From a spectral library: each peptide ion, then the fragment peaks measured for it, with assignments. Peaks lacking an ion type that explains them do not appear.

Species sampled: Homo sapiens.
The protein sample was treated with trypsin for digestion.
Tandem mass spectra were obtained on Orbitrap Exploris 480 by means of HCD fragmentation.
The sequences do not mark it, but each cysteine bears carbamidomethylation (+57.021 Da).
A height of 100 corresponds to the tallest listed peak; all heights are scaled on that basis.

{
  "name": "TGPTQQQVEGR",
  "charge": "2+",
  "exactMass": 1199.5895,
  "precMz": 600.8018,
  "mass": [127.086, 131.081, 155.081, 159.076, 171.112, 175.118, 181.096, 199.107, 232.139, 238.117, 256.128, 309.154, 327.164, 339.162, 361.182, 460.248, 464.233, 513.253, 521.764, 550.275, 583.279, 588.307, 591.789, 698.355, 699.343, 716.365, 827.399, 844.421, 945.470, 1042.520],
  "relInt": [12, 10, 13, 11, 23, 28, 14, 19, 56, 14, 13, 14, 9, 14, 37, 35, 11, 19, 65, 16, 10, 50, 10, 12, 19, 100, 21, 71, 65, 22],
  "annotation": ["GP-CO internal", "a2", "GP internal", "b2", "PT-CO internal", "y1", "PT-H2O internal", "PT internal", "y2", "b3-H2O", "b3", "PTQ-H2O internal", "PTQ internal", "b4-H2O", "y3", "y4", "y8-H2O^2+", "y9-NH3^2+", "y9^2+", "y10^2+", "PTQQQ internal", "y5", "precursor-H2O^2+", "y6-H2O", "y6-NH3", "y6", "y7-NH3", "y7", "y8", "y9"]
}
Match confidence: highly likely, 90%

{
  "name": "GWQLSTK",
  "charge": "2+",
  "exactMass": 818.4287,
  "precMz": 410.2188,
  "mass": [129.101, 130.085, 147.112, 159.091, 214.153, 216.112, 230.147, 242.149, 244.106, 248.159, 279.664, 311.171, 329.182, 335.190, 448.274, 558.321, 559.307, 576.331],
  "relInt": [45, 17, 41, 13, 13, 100, 8, 11, 54, 31, 6, 6, 6, 52, 35, 30, 70, 46],
  "annotation": ["y1-H2O", "y1-NH3", "y1", "immonium W", "QL-CO internal", "a2", "y2-H2O", "QL internal", "b2", "y2", "y5-H2O^2+", "QLS-H2O internal", "QLS internal", "y3", "y4", "y5-H2O", "y5-NH3", "y5"]
}
Match confidence: almost certain, 99%

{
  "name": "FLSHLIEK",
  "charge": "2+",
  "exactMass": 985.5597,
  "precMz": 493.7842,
  "mass": [110.071, 120.080, 129.101, 130.086, 147.112, 201.122, 225.097, 233.163, 251.149, 258.144, 261.158, 276.154, 338.181, 363.708, 389.236, 420.253, 451.264, 485.249, 502.321, 598.328, 639.381, 726.410, 839.495],
  "relInt": [13, 100, 24, 15, 19, 11, 18, 49, 4, 10, 9, 9, 34, 7, 8, 6, 16, 4, 14, 10, 8, 36, 8],
  "annotation": ["immonium H", "immonium F", "y1-H2O", "y1-NH3", "y1", "LS internal", "SH internal", "a2", "HL internal", "y2-H2O", "b2", "y2", "LSH internal", "y6^2+", "y3", "y7^2+", "LSHL internal", "b4", "y4", "b5", "y5", "y6", "y7"]
}
Match confidence: almost certain, 99%

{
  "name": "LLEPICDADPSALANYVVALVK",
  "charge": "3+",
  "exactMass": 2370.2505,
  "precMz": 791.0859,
  "mass": [129.102, 136.075, 147.112, 157.132, 167.081, 183.148, 185.092, 185.128, 199.179, 211.144, 227.174, 238.117, 246.180, 256.128, 276.064, 356.217, 359.265, 383.264, 430.300, 462.127, 486.198, 529.370, 566.354, 628.435, 672.261, 726.384, 905.540, 912.444, 976.578, 1027.472, 1089.655, 1193.543, 1282.591],
  "relInt": [17, 21, 30, 16, 43, 22, 17, 19, 73, 15, 72, 26, 27, 15, 13, 30, 20, 13, 38, 35, 22, 41, 15, 48, 100, 13, 67, 15, 79, 67, 26, 19, 21],
  "annotation": ["y1-H2O", "immonium Y", "y1", "AL-CO internal", "PS-H2O internal", "PI-CO internal", "PS internal", "AL internal", "a2", "PI internal", "b2", "PSA-H2O internal", "y2", "PSA internal", "CD internal", "b3", "y3", "VVAL internal", "y4", "CDAD internal", "PICD internal", "y5", "b5", "y6", "PICDAD internal", "b6", "y8", "b8", "y9", "b9", "y10", "b11-H2O", "b12"]
}
Match confidence: almost certain, 99%

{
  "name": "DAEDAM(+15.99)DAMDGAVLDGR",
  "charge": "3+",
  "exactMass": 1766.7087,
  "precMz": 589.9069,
  "mass": [158.091, 159.076, 173.055, 175.118, 187.070, 215.113, 232.139, 244.092, 247.073, 263.068, 316.112, 330.138, 334.105, 347.166, 431.138, 449.130, 460.249, 502.172, 559.317, 630.354, 649.208, 687.374, 764.236, 802.402, 835.266, 933.440],
  "relInt": [8, 44, 10, 18, 35, 7, 100, 11, 10, 10, 10, 7, 19, 38, 9, 12, 82, 16, 60, 13, 13, 53, 17, 48, 15, 18],
  "annotation": ["y1-NH3", "a2", "DG internal", "y1", "b2", "y2-NH3", "y2", "DGA internal", "MD internal", "M(+15.99)D internal", "b3", "y3-NH3", "DAM(+15.99) internal", "y3", "b4", "DAM(+15.99)D internal", "y4", "b5", "y5", "y6", "b6", "y7", "b7", "y8", "b8", "y9"]
}
Match confidence: almost certain, 99%